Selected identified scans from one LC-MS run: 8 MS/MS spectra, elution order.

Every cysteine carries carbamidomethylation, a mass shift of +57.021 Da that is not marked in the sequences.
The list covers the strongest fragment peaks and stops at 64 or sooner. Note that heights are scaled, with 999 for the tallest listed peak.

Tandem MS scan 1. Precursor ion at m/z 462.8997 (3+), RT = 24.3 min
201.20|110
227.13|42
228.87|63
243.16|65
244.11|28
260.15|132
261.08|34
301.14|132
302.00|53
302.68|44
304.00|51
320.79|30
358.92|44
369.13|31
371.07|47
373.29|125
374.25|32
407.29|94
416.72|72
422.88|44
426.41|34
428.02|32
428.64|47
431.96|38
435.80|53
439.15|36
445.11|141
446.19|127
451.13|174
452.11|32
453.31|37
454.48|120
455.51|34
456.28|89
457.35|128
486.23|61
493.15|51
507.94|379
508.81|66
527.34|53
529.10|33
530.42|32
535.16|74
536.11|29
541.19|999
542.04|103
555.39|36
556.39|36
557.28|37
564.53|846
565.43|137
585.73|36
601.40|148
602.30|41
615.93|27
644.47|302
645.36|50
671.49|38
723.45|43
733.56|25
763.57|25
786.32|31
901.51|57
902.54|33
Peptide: VCIIGQDPYHGK
Confidence in the match: 99%
Error: +0.8 ppm | Explained intensity: 43% | Species: Eubacterium limosum | Precursor neutral mass: 1385.677 Da
Explained peaks:
201.20|110 unknown
227.13|42 unknown
228.87|63 unknown
243.16|65 unknown
244.11|28 unknown
260.15|132 b2
261.08|34 unknown
301.14|132 y5²⁺ or y8³⁺
302.00|53 unknown
302.68|44 unknown
304.00|51 unknown
320.79|30 unknown
358.92|44 y6²⁺
369.13|31 unknown
371.07|47 unknown
373.29|125 b3
374.25|32 b3 iso1
407.29|94 unknown
416.72|72 unknown
422.88|44 y7²⁺
426.41|34 unknown
428.02|32 unknown
428.64|47 unknown
431.96|38 unknown
435.80|53 unknown
439.15|36 unknown
445.11|141 unknown
446.19|127 unknown
451.13|174 y8²⁺
452.11|32 unknown
453.31|37 unknown
454.48|120 unknown
455.51|34 unknown
456.28|89 unknown
457.35|128 precursor-H2O³⁺
486.23|61 unknown
493.15|51 unknown
507.94|379 y9²⁺
508.81|66 unknown
527.34|53 unknown
529.10|33 unknown
530.42|32 unknown
535.16|74 unknown
536.11|29 unknown
541.19|999 unknown
542.04|103 unknown
555.39|36 unknown
556.39|36 unknown
557.28|37 unknown
564.53|846 y10²⁺
565.43|137 unknown
585.73|36 unknown
601.40|148 y5
602.30|41 y5 iso1
615.93|27 unknown
644.47|302 y11²⁺
645.36|50 unknown
671.49|38 b6
723.45|43 unknown
733.56|25 unknown
763.57|25 unknown
786.32|31 unknown
901.51|57 y8
902.54|33 y8 iso1

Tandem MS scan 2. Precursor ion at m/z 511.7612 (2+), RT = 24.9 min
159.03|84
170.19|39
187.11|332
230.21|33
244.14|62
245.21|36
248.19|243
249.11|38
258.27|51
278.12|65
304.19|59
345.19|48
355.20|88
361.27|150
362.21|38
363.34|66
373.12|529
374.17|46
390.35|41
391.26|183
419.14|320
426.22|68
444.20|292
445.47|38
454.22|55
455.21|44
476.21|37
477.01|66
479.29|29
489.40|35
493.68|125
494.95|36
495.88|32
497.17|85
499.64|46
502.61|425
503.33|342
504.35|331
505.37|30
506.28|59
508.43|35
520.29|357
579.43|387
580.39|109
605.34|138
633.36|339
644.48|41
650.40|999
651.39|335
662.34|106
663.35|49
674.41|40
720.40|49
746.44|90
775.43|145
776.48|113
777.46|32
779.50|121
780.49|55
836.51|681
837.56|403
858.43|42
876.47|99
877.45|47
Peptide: DAGEAAFITK
Confidence in the match: 99%
Error: -0.2 ppm | Explained intensity: 68% | Precursor neutral mass: 1021.508 Da
Explained peaks:
159.03|84 a2
170.19|39 unknown
187.11|332 b2
230.21|33 y2-H2O
244.14|62 b3
245.21|36 unknown
248.19|243 y2
249.11|38 unknown
258.27|51 unknown
278.12|65 unknown
304.19|59 unknown
345.19|48 a4
355.20|88 b4-H2O
361.27|150 y3
362.21|38 y3 iso1
363.34|66 unknown
373.12|529 b4
374.17|46 b4 iso1
390.35|41 y7²⁺
391.26|183 unknown
419.14|320 y8²⁺
426.22|68 b5-H2O
444.20|292 b5
445.47|38 unknown
454.22|55 unknown
455.21|44 unknown
476.21|37 unknown
477.01|66 unknown
479.29|29 unknown
489.40|35 unknown
493.68|125 unknown
494.95|36 unknown
495.88|32 unknown
497.17|85 b6-H2O
499.64|46 unknown
502.61|425 precursor-H2O²⁺
503.33|342 unknown
504.35|331 unknown
505.37|30 unknown
506.28|59 unknown
508.43|35 y4
520.29|357 unknown
579.43|387 y5
580.39|109 y5 iso1
605.34|138 unknown
633.36|339 unknown
644.48|41 unknown
650.40|999 y6
651.39|335 y6 iso1
662.34|106 b7
663.35|49 b7 iso1
674.41|40 unknown
720.40|49 unknown
746.44|90 unknown
775.43|145 b8
776.48|113 unknown
777.46|32 unknown
779.50|121 y7
780.49|55 y7 iso1
836.51|681 y8
837.56|403 y8 iso1
858.43|42 b9-H2O
876.47|99 b9
877.45|47 b9 iso1

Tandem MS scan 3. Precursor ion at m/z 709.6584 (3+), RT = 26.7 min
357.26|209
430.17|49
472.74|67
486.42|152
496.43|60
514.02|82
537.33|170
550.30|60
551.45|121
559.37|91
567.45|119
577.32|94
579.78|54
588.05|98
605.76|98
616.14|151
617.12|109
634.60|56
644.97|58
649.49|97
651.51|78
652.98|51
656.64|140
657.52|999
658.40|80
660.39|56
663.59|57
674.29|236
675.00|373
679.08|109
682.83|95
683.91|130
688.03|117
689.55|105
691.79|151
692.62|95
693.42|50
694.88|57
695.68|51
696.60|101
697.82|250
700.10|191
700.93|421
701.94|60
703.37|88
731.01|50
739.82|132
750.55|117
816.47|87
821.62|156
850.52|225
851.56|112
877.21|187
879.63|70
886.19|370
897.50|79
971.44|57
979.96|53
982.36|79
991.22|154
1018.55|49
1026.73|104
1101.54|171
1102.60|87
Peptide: VAGHLTDDYEEM[Oxidation]TYEPLK
Confidence in the match: 90%
Error: +0.9 ppm | Explained intensity: 28% | Species: Eubacterium limosum | Precursor neutral mass: 2125.953 Da
Explained peaks:
357.26|209 y3
430.17|49 unknown
472.74|67 unknown
486.42|152 y4
496.43|60 unknown
514.02|82 y8²⁺
537.33|170 unknown
550.30|60 unknown
551.45|121 b10²⁺ or a6
559.37|91 unknown
567.45|119 unknown
577.32|94 unknown
579.78|54 unknown
588.05|98 unknown
605.76|98 unknown
616.14|151 b11²⁺
617.12|109 unknown
634.60|56 unknown
644.97|58 unknown
649.49|97 y5
651.51|78 unknown
652.98|51 unknown
656.64|140 unknown
657.52|999 unknown
658.40|80 unknown
660.39|56 unknown
663.59|57 unknown
674.29|236 unknown
675.00|373 unknown
679.08|109 unknown
682.83|95 unknown
683.91|130 unknown
688.03|117 unknown
689.55|105 b12²⁺
691.79|151 unknown
692.62|95 unknown
693.42|50 unknown
694.88|57 unknown
695.68|51 unknown
696.60|101 unknown
697.82|250 unknown
700.10|191 unknown
700.93|421 unknown
701.94|60 unknown
703.37|88 unknown
731.01|50 b13-H2O²⁺
739.82|132 b13²⁺
750.55|117 y6
816.47|87 unknown
821.62|156 b14²⁺
850.52|225 unknown
851.56|112 unknown
877.21|187 unknown
879.63|70 y7-H2O
886.19|370 b15²⁺
897.50|79 y7
971.44|57 unknown
979.96|53 unknown
982.36|79 unknown
991.22|154 b17²⁺
1018.55|49 unknown
1026.73|104 y8
1101.54|171 b10
1102.60|87 b10 iso1

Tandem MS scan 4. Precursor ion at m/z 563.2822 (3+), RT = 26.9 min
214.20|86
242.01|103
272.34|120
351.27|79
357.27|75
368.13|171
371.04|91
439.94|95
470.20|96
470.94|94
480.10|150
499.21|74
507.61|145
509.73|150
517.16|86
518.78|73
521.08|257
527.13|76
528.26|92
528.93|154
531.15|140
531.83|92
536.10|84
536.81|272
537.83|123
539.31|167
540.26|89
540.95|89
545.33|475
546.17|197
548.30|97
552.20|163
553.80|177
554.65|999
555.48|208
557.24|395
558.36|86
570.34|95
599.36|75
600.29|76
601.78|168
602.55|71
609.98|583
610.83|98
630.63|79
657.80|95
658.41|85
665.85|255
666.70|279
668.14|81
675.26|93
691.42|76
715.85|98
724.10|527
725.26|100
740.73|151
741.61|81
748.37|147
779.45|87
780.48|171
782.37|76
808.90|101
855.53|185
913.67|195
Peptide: AGLDLEMPGSGGVNDKK
Confidence in the match: 90%
Error: +0.1 ppm | Explained intensity: 30% | Precursor neutral mass: 1686.825 Da
Explained peaks:
214.20|86 a3
242.01|103 b3
272.34|120 unknown
351.27|79 unknown
357.27|75 b4
368.13|171 unknown
371.04|91 unknown
439.94|95 unknown
470.20|96 b5
470.94|94 unknown
480.10|150 y10²⁺
499.21|74 unknown
507.61|145 unknown
509.73|150 unknown
517.16|86 unknown
518.78|73 unknown
521.08|257 unknown
527.13|76 unknown
528.26|92 unknown
528.93|154 unknown
531.15|140 unknown
531.83|92 unknown
536.10|84 unknown
536.81|272 unknown
537.83|123 unknown
539.31|167 unknown
540.26|89 unknown
540.95|89 unknown
545.33|475 y11²⁺
546.17|197 unknown
548.30|97 unknown
552.20|163 unknown
553.80|177 unknown
554.65|999 unknown
555.48|208 unknown
557.24|395 precursor-H2O³⁺
558.36|86 unknown
570.34|95 unknown
599.36|75 b6
600.29|76 unknown
601.78|168 unknown
602.55|71 unknown
609.98|583 y12²⁺
610.83|98 unknown
630.63|79 unknown
657.80|95 unknown
658.41|85 unknown
665.85|255 unknown
666.70|279 y13²⁺
668.14|81 unknown
675.26|93 unknown
691.42|76 unknown
715.85|98 unknown
724.10|527 y14²⁺
725.26|100 unknown
740.73|151 unknown
741.61|81 unknown
748.37|147 unknown
779.45|87 unknown
780.48|171 y15²⁺
782.37|76 unknown
808.90|101 y16²⁺
855.53|185 unknown
913.67|195 unknown

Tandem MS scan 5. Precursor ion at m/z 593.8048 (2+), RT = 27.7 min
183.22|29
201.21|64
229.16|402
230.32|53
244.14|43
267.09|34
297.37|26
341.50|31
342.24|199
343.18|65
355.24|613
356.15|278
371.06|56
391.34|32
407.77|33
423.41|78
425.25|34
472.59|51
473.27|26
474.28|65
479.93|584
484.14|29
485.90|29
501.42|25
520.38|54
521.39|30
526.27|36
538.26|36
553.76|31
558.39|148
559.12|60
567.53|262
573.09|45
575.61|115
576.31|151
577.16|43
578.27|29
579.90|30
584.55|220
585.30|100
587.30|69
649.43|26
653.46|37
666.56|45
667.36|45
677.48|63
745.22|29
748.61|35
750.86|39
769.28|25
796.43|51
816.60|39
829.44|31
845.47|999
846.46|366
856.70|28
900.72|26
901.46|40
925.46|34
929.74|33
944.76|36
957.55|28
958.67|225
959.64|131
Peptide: VELPDIEM[Oxidation]PK
Confidence in the match: 99%
Error: -0.1 ppm | Explained intensity: 48% | Precursor neutral mass: 1185.595 Da
Explained peaks:
183.22|29 unknown
201.21|64 a2
229.16|402 b2
230.32|53 unknown
244.14|43 y2
267.09|34 unknown
297.37|26 unknown
341.50|31 unknown
342.24|199 b3
343.18|65 unknown
355.24|613 unknown
356.15|278 unknown
371.06|56 unknown
391.34|32 y3
407.77|33 unknown
423.41|78 unknown
425.25|34 unknown
472.59|51 unknown
473.27|26 unknown
474.28|65 unknown
479.93|584 y8²⁺
484.14|29 unknown
485.90|29 unknown
501.42|25 unknown
520.38|54 y4
521.39|30 unknown
526.27|36 unknown
538.26|36 unknown
553.76|31 unknown
558.39|148 unknown
559.12|60 unknown
567.53|262 unknown
573.09|45 unknown
575.61|115 unknown
576.31|151 unknown
577.16|43 unknown
578.27|29 unknown
579.90|30 unknown
584.55|220 unknown
585.30|100 unknown
587.30|69 unknown
649.43|26 b6-H2O
653.46|37 unknown
666.56|45 unknown
667.36|45 b6
677.48|63 unknown
745.22|29 unknown
748.61|35 unknown
750.86|39 unknown
769.28|25 unknown
796.43|51 b7
816.60|39 unknown
829.44|31 unknown
845.47|999 y7
846.46|366 y7 iso1
856.70|28 unknown
900.72|26 unknown
901.46|40 unknown
925.46|34 b8-H2O
929.74|33 unknown
944.76|36 unknown
957.55|28 unknown
958.67|225 y8
959.64|131 y8 iso1

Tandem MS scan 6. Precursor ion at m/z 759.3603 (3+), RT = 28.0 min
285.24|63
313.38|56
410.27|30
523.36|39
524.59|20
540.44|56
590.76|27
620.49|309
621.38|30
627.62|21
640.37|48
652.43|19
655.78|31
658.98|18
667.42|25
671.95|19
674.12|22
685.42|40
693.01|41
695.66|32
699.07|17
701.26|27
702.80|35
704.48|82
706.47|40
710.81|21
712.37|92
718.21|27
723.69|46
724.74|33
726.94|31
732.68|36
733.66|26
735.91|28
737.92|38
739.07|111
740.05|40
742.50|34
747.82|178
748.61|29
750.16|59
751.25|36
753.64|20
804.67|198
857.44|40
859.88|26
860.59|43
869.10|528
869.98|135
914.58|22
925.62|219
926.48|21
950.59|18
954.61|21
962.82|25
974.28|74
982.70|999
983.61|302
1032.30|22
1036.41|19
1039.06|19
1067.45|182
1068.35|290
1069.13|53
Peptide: AAGINIELSQVDHAGYNDM[Oxidation]NK
Confidence in the match: 99%
Error: +2.3 ppm | Explained intensity: 53% | Precursor neutral mass: 2275.059 Da
Explained peaks:
285.24|63 unknown
313.38|56 b4
410.27|30 b5-NH3
523.36|39 unknown
524.59|20 unknown
540.44|56 b6
590.76|27 unknown
620.49|309 unknown
621.38|30 unknown
627.62|21 unknown
640.37|48 y11²⁺
652.43|19 unknown
655.78|31 unknown
658.98|18 unknown
667.42|25 unknown
671.95|19 unknown
674.12|22 unknown
685.42|40 unknown
693.01|41 unknown
695.66|32 unknown
699.07|17 unknown
701.26|27 unknown
702.80|35 unknown
704.48|82 y12²⁺
706.47|40 unknown
710.81|21 unknown
712.37|92 y19³⁺
718.21|27 unknown
723.69|46 unknown
724.74|33 unknown
726.94|31 unknown
732.68|36 unknown
733.66|26 unknown
735.91|28 unknown
737.92|38 unknown
739.07|111 b15²⁺ or y13-H2O²⁺
740.05|40 unknown
742.50|34 unknown
747.82|178 y13²⁺
748.61|29 unknown
750.16|59 unknown
751.25|36 unknown
753.64|20 unknown
804.67|198 y14²⁺
857.44|40 y7
859.88|26 unknown
860.59|43 unknown
869.10|528 y15²⁺
869.98|135 unknown
914.58|22 unknown
925.62|219 y16²⁺
926.48|21 unknown
950.59|18 unknown
954.61|21 unknown
962.82|25 unknown
974.28|74 unknown
982.70|999 y17²⁺
983.61|302 unknown
1032.30|22 unknown
1036.41|19 unknown
1039.06|19 unknown
1067.45|182 y19²⁺
1068.35|290 unknown
1069.13|53 unknown

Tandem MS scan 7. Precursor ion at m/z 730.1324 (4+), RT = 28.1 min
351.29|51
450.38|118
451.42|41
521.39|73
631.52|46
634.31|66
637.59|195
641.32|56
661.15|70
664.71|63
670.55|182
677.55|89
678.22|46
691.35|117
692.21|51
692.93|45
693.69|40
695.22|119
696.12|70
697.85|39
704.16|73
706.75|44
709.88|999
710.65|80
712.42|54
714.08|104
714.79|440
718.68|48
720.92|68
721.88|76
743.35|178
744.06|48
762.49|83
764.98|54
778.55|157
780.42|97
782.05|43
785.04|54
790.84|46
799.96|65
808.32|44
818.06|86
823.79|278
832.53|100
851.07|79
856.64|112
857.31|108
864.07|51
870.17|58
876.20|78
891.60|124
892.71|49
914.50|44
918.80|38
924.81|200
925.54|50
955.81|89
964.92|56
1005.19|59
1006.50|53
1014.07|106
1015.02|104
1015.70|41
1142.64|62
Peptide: YKPVQHIAQQSETGSATTVISGLAVGM[Oxidation]K
Confidence in the match: 90%
Error: -0.3 ppm | Explained intensity: 29% | Precursor neutral mass: 2916.500 Da
Explained peaks:
351.29|51 y3
450.38|118 y4
451.42|41 y4 iso1
521.39|73 y5
631.52|46 unknown
634.31|66 y6
637.59|195 unknown
641.32|56 unknown
661.15|70 unknown
664.71|63 unknown
670.55|182 unknown
677.55|89 unknown
678.22|46 unknown
691.35|117 y7
692.21|51 y7 iso1
692.93|45 unknown
693.69|40 unknown
695.22|119 unknown
696.12|70 unknown
697.85|39 unknown
704.16|73 unknown
706.75|44 unknown
709.88|999 unknown
710.65|80 unknown
712.42|54 unknown
714.08|104 unknown
714.79|440 unknown
718.68|48 unknown
720.92|68 unknown
721.88|76 unknown
743.35|178 b21³⁺
744.06|48 unknown
762.49|83 b22³⁺ or y23-H2O³⁺
764.98|54 unknown
778.55|157 y8
780.42|97 unknown
782.05|43 unknown
785.04|54 unknown
790.84|46 unknown
799.96|65 unknown
808.32|44 unknown
818.06|86 unknown
823.79|278 b24³⁺
832.53|100 unknown
851.07|79 unknown
856.64|112 b25³⁺
857.31|108 unknown
864.07|51 unknown
870.17|58 unknown
876.20|78 unknown
891.60|124 y9
892.71|49 y9 iso1
914.50|44 unknown
918.80|38 unknown
924.81|200 b27³⁺
925.54|50 unknown
955.81|89 b18-H2O²⁺
964.92|56 unknown
1005.19|59 unknown
1006.50|53 unknown
1014.07|106 b19²⁺
1015.02|104 unknown
1015.70|41 unknown
1142.64|62 unknown

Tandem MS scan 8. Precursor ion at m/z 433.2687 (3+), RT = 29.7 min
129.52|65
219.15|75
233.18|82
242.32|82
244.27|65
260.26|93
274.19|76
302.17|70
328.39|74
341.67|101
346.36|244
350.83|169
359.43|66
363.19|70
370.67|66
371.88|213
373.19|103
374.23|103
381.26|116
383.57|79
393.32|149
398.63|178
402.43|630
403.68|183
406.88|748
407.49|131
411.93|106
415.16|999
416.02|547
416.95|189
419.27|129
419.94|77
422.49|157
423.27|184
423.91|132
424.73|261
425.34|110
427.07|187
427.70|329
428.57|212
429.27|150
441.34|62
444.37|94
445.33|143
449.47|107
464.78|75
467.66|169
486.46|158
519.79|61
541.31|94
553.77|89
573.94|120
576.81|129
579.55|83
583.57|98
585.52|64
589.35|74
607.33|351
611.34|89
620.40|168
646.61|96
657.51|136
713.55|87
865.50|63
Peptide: KLMAPGDVILIK
Confidence in the match: 99%
Error: +0.3 ppm | Explained intensity: 16% | Species: Eubacterium limosum | Precursor neutral mass: 1296.784 Da
Explained peaks:
129.52|65 unknown
219.15|75 unknown
233.18|82 unknown
242.32|82 b2 or y2-H2O
244.27|65 unknown
260.26|93 y2
274.19|76 unknown
302.17|70 unknown
328.39|74 unknown
341.67|101 unknown
346.36|244 unknown
350.83|169 y6²⁺
359.43|66 unknown
363.19|70 unknown
370.67|66 unknown
371.88|213 unknown
373.19|103 y3 or b3
374.23|103 unknown
381.26|116 unknown
383.57|79 unknown
393.32|149 unknown
398.63|178 unknown
402.43|630 unknown
403.68|183 unknown
406.88|748 b8²⁺
407.49|131 unknown
411.93|106 unknown
415.16|999 unknown
416.02|547 unknown
416.95|189 unknown
419.27|129 unknown
419.94|77 unknown
422.49|157 unknown
423.27|184 unknown
423.91|132 unknown
424.73|261 unknown
425.34|110 unknown
427.07|187 unknown
427.70|329 unknown
428.57|212 unknown
429.27|150 unknown
441.34|62 unknown
444.37|94 b4
445.33|143 unknown
449.47|107 unknown
464.78|75 unknown
467.66|169 unknown
486.46|158 y4
519.79|61 unknown
541.31|94 b5
553.77|89 unknown
573.94|120 unknown
576.81|129 unknown
579.55|83 unknown
583.57|98 unknown
585.52|64 unknown
589.35|74 unknown
607.33|351 unknown
611.34|89 unknown
620.40|168 unknown
646.61|96 unknown
657.51|136 unknown
713.55|87 b7
865.50|63 unknown

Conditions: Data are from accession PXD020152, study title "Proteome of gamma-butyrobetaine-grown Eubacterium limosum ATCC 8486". The sample was obtained from Eubacterium limosum. Cells lysed (RIPA, urea/thiourea), TCA precipitated, reduced, alkylated, trypsin digested; online 2D LC (high-pH C18 in 8 fractions, then low-pH C18) on Orbitrap Fusion, data-dependent MS/MS. Recorded for this sample: strain: ATCC 8486; genome: CP019962.1; material: cells; treatment: gamma-butyrobetaine as growth substrate; dose: 50 mM; medium: defined anaerobic low salt medium. Proteins were cut into peptides with trypsin. Data acquired on Orbitrap Fusion. Fragments were measured at unit resolution, so match them within 0.5 m/z.